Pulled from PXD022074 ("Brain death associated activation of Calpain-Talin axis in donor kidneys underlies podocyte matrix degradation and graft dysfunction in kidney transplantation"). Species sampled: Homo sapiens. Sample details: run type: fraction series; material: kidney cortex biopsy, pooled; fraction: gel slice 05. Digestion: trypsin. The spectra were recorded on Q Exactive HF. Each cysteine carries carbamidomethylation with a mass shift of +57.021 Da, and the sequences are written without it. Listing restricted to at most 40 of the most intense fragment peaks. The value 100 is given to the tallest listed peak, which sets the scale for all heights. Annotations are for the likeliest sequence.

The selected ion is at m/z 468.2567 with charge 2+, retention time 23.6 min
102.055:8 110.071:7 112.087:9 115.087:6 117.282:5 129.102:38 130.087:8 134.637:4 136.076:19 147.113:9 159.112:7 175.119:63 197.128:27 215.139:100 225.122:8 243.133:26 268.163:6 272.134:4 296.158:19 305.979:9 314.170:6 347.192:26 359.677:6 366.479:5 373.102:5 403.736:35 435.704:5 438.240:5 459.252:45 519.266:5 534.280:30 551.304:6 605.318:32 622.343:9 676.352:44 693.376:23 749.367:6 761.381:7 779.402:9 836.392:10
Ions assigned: y1 +R = 175.119 | y4 +GYR = 551.304 | y5 +A = 622.343 | y6 +A = 693.376 | y6^2+ = 347.192 | y7^2+ +L = 403.736 | b2 +EL = 243.133 | b3 +A = 314.170 | b7 = 761.381 | y4-NH3 = 534.280 | y5-NH3 = 605.318 | y6-NH3 = 676.352 | b2-H2O = 225.122 | b3-H2O = 296.158 | a1 = 102.055 | a2 = 215.139 | p-H2O^2+ = 459.252 | immonium R-NH3 = 112.087 | immonium Y = 136.076
Call: ELAAGYRR
Assignment confidence: 99%
Theoretical neutral mass: 934.4985 Da; Error: +0.4 ppm; Explained intensity: 73%; Backbone bonds with an ion: 5 of 7; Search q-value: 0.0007; Measured neutral mass: 934.499 Da